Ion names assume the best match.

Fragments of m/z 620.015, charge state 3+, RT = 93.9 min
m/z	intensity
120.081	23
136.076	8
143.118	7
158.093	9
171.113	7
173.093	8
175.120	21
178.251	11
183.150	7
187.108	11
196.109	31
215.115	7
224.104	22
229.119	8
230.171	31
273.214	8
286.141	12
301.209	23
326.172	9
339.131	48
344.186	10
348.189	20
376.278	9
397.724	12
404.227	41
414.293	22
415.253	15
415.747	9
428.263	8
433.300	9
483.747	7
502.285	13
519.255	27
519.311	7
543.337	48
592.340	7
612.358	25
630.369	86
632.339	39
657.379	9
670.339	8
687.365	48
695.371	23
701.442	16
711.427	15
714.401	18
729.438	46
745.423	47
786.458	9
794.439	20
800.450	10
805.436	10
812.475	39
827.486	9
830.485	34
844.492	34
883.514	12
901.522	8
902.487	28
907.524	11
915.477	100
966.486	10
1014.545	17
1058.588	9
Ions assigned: 915.477 (b(7)), 687.365 (b(5)), 745.423 (y(7)), 404.227 (y(4)), 632.339 (y(6)), 844.492 (y(8)), 230.171 (cleaved tag), 519.255 (y(5)), 301.209 (b(1)), 175.120 (y(1)), 1014.545 (b(8)), 415.253 (b(2)), 502.285 (b(3)), 286.141 (internal-GLD), 800.450 (b(6)), 1058.588 (y(10)), 158.093 (y(1)-NH3), 670.339 (b(5)-NH3), 273.214 (a(1)), 215.115 (y(2)-NH3)
Plausible peptides:
* (tmt)-ANSQGLDVVIIDTAGR	secure
Elemental formula: C76[13C]4H137N22[15N]O27
Calculated monoisotopic mass: 1857.0159 Da
Share of listed intensity explained: 39%
Bond coverage: 12 of 15
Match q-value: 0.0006
From protein: Signal recognition particle protein (ffh, B8FRL7)
Protein positions: 177-192
Protein's organism: Desulfitobacterium hafniense
Measured neutral mass: 1857.023 Da
Termini: one end was not made by the enzyme
Residues the ladder does not order: Q4-G5, T13-G15

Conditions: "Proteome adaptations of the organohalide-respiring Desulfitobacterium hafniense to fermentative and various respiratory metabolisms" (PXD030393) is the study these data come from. Taxon: Desulfitobacterium hafniense DCB-2. The sample: strain: DCB-2; material: cells; extract: OFF-Gel peptide fraction; fraction: 01. Digestion enzyme: trypsin. MS2 spectra: HCD, acquired on Orbitrap Fusion Lumos.